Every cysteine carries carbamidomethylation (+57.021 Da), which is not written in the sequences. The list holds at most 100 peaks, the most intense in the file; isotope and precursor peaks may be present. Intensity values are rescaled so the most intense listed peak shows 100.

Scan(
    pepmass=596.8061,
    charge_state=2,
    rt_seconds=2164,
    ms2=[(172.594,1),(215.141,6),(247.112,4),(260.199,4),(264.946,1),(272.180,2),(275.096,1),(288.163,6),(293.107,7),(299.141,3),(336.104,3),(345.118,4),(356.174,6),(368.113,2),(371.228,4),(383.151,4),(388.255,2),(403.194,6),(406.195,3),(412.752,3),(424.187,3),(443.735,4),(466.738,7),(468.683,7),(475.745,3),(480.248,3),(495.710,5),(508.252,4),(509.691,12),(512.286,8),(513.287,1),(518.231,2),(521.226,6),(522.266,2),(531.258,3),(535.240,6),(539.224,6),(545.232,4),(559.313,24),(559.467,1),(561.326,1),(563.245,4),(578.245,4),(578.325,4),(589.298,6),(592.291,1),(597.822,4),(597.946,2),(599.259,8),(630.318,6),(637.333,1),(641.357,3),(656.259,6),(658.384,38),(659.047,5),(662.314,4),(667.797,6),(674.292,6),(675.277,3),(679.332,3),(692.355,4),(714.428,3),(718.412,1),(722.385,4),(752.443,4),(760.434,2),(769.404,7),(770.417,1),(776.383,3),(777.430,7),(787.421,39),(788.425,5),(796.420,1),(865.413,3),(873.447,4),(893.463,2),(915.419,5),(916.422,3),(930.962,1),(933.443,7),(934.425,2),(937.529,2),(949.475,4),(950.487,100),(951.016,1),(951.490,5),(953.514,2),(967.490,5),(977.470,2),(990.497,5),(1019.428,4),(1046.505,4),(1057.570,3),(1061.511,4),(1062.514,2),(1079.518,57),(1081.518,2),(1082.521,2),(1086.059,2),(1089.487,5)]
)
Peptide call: IEYEVGNQLK (firm, 99%)
PTMs: none; Molecular formula: C53H85N13O18; Precursor mass error: -13.3 ppm; Matched intensity: 56%; Bond coverage: 8 of 9; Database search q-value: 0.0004
Labelled peaks:
ion	m/z
a2	215.141
y2	260.199
y3-NH3	371.228
y3	388.255
b3	406.195
y8-H2O++	466.738
y8++	475.745
y9-H2O++	531.258
b4	535.240
y5	559.313
y6-NH3	641.357
y6	658.384
y7-H2O	769.404
y7-NH3	770.417
y7	787.421
y7 iso1	788.425
b8-H2O	915.419
b8-H2O iso1	916.422
b8	933.443
y8	950.487
y8 iso1	951.490
b9	1046.505
y9-H2O	1061.511
y9-H2O iso1	1062.514
y9	1079.518

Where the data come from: Proteins were digested with trypsin. Which instrument? timsTOF Pro.